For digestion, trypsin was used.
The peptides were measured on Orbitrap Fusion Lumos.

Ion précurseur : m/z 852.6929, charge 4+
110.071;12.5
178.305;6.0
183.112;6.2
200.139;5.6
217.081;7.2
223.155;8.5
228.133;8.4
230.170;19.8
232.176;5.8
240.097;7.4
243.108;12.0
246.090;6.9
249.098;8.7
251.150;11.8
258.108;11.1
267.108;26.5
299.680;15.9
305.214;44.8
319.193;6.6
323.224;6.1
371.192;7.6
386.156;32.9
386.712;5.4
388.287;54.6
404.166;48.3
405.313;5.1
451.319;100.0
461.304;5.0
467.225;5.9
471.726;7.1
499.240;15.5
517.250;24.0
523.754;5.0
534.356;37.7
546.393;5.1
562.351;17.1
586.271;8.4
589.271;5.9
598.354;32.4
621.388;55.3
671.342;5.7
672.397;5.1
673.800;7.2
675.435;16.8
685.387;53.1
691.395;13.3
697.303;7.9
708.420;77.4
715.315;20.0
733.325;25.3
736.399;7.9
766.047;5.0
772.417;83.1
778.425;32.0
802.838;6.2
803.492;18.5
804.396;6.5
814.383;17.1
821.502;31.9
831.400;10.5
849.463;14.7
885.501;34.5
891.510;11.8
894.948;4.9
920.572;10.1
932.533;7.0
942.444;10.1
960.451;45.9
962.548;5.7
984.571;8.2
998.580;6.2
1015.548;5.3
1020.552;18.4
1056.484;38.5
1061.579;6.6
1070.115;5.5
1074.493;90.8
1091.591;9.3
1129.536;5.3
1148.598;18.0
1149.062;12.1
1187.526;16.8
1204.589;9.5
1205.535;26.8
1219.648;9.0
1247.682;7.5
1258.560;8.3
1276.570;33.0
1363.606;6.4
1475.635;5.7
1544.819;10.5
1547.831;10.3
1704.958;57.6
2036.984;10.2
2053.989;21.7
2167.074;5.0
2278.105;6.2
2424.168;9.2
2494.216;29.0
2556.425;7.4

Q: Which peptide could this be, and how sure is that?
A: EHHLSEVQNMASEEK[TMTpro]LEQVLSSM[Oxidation]K[TMTpro] [almost certain, 99%]

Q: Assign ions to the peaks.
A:
m/z 451.319: y1
m/z 1074.493: b9
m/z 772.417: y4
m/z 708.420: y4-CH4SO
m/z 621.388: y3-CH4SO
m/z 685.387: y3
m/z 404.166: b3
m/z 960.451: b8
m/z 305.214: tag ion
m/z 1056.484: b9-H2O
m/z 534.356: y2-CH4SO
m/z 885.501: y5
m/z 1276.570: b11
m/z 386.156: b3-H2O
m/z 598.354: y2
m/z 778.425: internal-SEEK[TMTpro]
m/z 821.502: y5-CH4SO
m/z 1205.535: b10
m/z 267.108: b2
m/z 733.325: b6
m/z 517.250: b4
m/z 2053.989: b15
m/z 715.315: b6-H2O
m/z 803.492: internal-K[TMTpro]LEQ
m/z 814.383: b7-H2O
m/z 562.351: internal-EK[TMTpro]
m/z 675.435: internal-EK[TMTpro]L
m/z 1187.526: b10-H2O
m/z 299.680: y2++
m/z 499.240: b4-H2O
m/z 691.395: internal-EEK[TMTpro]
m/z 110.071: Imm-H
m/z 243.108: internal-QN
m/z 251.150: internal-HL
m/z 258.108: internal-EQ
m/z 920.572: y6-CH4SO
m/z 942.444: b8-H2O
m/z 2424.168: b18
m/z 249.098: b2-H2O
m/z 223.155: internal-HL-CO
m/z 228.133: internal-VQ
m/z 586.271: b5-H2O
m/z 1258.560: b11-H2O
m/z 984.571: y6
m/z 371.192: internal-LEQ
m/z 240.097: internal-EQ-H2O
m/z 217.081: internal-SE
m/z 471.726: b8-H2O++
m/z 246.090: internal-NM
m/z 1363.606: b12
m/z 2278.105: b17-H2O
m/z 802.838: b14-NH3++
m/z 467.225: internal-HLSE
m/z 200.139: internal-VQ-CO
m/z 386.712: y4++
m/z 546.393: internal-K[TMTpro]L
m/z 766.047: b17+++
m/z 2167.074: b16

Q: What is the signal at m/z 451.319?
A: The m/z 451.319 peak is y1, meaning the last residue (K), charge 1+.

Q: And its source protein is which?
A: Isocitrate dehydrogenase [NAD] subunit, mitochondrial (Idh3b, Q91VA7), residues 81 to 104.

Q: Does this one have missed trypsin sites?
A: Cleavage did not occur after K15; the total is 1.

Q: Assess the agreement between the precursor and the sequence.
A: Expected m/z 852.6912; deviation +2.0 ppm.